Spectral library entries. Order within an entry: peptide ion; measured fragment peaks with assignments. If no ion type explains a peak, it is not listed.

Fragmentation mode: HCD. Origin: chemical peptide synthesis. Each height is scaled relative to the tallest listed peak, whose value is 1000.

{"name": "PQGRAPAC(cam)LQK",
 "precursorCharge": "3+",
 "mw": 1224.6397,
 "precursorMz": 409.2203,
 "peaks": [[129.10, 294, "y1-H2O"], [130.09, 118, "y1-NH3"], [147.11, 198, "y1"], [198.12, 53, "a2"], [226.12, 107, "b2"], [240.13, 79, "internal-APA"], [255.64, 23, "b5++"], [257.16, 37, "y2-H2O"], [258.14, 69, "y2-NH3"], [275.17, 41, "y2"], [339.69, 51, "b7++"], [358.69, 27, "y6++"], [403.55, 362, "prec-NH3+++"], [411.19, 57, "b8-NH3++"], [419.70, 400, "b8++"], [467.73, 28, "b9-NH3++"], [476.24, 174, "b9++"], [493.25, 37, "b5-NH3"], [500.77, 556, "y9++"], [510.27, 29, "b5"], [531.76, 29, "b10-NH3++"], [548.28, 62, "y4"], [556.29, 321, "y10-NH3++"], [564.80, 1000, "y10++"], [619.33, 29, "y5"], [678.37, 40, "b7"], [716.37, 41, "y6"], [838.40, 90, "b8"], [923.49, 26, "a9"], [951.48, 53, "b9"]]}
Chance of being right: 99%